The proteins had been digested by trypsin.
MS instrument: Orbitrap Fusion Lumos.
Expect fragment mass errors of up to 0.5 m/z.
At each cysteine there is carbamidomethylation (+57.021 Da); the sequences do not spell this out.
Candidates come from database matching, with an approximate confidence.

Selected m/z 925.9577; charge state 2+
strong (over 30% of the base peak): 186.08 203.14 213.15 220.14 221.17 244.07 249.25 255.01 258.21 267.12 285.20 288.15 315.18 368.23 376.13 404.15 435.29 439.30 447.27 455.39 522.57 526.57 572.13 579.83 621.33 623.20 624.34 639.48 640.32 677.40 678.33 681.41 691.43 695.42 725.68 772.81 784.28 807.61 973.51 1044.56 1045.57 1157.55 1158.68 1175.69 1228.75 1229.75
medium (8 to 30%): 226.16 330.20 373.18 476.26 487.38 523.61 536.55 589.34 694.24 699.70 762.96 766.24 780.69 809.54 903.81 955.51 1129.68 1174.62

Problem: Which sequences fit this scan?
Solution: {"KSVSTSSPAGAAIASTSGASN": 0.99}

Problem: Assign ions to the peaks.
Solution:
1044.56  b12
220.14  y2
973.51  b11
435.29  y5
677.40  b7
623.20  y7
1228.75  b14
807.61  y9
1045.57  b12 M+1
1157.55  b13
1229.75  b14 M+1
315.18  b3
536.55  y6
694.24  y8
1129.68  a13
955.51  b11-H2O
330.20  y4-H2O
487.38  b11²⁺
1174.62  y14

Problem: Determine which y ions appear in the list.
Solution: y2, y5, y6, y7, y8, y9 and y14.

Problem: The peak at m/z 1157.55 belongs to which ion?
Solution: Peak at m/z 1157.55, assigned b13: the first 13 residues (KSVSTSSPAGAAI), charge 1+.

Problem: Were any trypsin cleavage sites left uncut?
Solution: The chain stayed uncut after K1, which makes 1.

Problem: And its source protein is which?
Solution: Serine/threonine-protein kinase tousled-like 2 (TLK2, Q86UE8), residues 747 to 767.